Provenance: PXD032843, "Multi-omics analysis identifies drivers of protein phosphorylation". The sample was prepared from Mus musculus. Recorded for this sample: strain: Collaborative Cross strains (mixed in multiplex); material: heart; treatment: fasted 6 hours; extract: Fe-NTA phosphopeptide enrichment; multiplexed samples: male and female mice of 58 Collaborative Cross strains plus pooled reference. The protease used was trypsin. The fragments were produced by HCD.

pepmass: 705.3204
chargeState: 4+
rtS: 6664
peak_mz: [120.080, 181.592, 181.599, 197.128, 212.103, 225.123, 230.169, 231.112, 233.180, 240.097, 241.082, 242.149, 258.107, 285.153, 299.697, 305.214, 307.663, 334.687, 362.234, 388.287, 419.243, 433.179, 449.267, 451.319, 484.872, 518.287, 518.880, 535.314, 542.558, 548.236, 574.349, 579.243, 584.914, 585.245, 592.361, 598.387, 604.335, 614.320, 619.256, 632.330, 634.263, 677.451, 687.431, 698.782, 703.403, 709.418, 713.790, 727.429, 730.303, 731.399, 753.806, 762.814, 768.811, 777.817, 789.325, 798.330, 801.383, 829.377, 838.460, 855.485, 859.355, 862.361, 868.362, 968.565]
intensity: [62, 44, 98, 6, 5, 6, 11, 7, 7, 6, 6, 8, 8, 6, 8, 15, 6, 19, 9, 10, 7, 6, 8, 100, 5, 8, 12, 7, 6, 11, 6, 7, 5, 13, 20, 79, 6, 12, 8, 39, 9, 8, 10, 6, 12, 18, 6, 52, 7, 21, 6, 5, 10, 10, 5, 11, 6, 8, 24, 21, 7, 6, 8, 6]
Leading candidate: none found